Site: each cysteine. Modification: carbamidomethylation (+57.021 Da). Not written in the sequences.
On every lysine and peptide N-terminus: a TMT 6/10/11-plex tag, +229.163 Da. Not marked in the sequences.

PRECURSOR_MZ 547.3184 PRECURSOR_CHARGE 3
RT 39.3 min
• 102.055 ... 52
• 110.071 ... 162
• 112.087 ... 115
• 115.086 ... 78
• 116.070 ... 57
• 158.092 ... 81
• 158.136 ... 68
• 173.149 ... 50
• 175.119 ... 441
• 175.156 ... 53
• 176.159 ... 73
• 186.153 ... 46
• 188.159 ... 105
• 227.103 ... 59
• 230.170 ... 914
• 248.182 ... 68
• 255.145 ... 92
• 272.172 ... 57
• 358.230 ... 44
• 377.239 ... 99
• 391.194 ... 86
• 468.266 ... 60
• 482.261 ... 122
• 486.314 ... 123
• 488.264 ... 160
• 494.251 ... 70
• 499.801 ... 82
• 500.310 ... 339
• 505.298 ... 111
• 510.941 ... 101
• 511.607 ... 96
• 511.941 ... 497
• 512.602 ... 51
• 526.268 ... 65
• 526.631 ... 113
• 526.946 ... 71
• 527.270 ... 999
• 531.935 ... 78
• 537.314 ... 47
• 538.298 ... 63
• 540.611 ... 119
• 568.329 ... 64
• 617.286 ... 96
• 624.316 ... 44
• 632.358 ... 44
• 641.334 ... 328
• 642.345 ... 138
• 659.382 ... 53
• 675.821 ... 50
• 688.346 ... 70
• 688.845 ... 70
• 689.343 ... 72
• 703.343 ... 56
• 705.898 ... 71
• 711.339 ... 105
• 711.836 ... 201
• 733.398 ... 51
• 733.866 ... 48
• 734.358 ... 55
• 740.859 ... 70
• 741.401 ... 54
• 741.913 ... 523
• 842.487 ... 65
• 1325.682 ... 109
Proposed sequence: FQHKPGQSPR
P(correct): 99%
Mods: only the fixed ones | Chemical formula: C68[13C]8H120N20[15N]2O18 | Monoisotopic mass: 1638.9360 Da | Error: -1.6 ppm | Explained intensity: 35% | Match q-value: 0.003 | Residues the ladder does not order: P5-S8
Annotation: 110.071 Imm-H, 112.087 Imm-R-NH3, 158.092 y1-NH3, 175.119 y1, 230.170 tag ion, 255.145 y2-NH3, 272.172 y2, 377.239 b1, 499.801 y7++, 500.310 b4++, 505.298 b2, 526.268 y5-H2O, 568.329 y8++, 632.358 y9++, 641.334 y6

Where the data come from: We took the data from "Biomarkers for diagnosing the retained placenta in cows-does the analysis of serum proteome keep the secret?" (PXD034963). Sample species: Bos taurus. Experimental condition: material: serum; time: 12-24 h after calving; mixed groups: retained placenta and physiologic puerperium samples plus pooled internal standard. The sample was digested using trypsin. Instrument: Q Exactive.